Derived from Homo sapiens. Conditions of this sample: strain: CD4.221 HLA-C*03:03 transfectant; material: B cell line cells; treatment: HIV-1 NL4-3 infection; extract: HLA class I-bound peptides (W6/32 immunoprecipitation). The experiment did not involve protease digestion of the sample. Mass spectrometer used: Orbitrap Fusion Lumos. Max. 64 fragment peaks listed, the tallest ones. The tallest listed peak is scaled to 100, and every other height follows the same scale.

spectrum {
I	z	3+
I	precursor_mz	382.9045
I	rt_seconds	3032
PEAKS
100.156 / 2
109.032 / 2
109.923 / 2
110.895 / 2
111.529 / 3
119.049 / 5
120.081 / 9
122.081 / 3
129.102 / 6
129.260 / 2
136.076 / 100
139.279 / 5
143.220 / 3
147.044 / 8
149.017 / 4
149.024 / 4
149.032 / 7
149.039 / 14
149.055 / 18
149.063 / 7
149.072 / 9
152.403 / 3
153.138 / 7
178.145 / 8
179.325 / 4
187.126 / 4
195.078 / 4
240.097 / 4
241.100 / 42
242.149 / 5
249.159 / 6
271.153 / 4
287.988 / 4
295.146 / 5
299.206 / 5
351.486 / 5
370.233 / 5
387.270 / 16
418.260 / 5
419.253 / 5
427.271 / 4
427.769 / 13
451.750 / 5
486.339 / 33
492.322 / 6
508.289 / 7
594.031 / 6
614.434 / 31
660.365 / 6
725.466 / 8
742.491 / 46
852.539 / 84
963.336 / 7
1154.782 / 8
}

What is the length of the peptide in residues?
9 residues long.

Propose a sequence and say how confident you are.
YIQQKVRVL
Confidence: firm, 99%

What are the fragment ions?
136.076 imm(Y), 742.491 y6, 486.339 y4, 614.434 y5, 387.270 y3, 725.466 y6-NH3, 492.322 y8²⁺, 249.159 a2, 242.149 int(IQ), 299.206 y5-NH3²⁺

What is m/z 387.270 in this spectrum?
m/z: 387.270 | Ion: y3 | Description: the last 3 residues (RVL), charge 1+

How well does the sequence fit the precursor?
The calculated m/z comes out at 382.9046, for an error of -0.4 ppm.

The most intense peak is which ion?
Peak at m/z 136.076, assigned imm(Y): the immonium ion of tyrosine.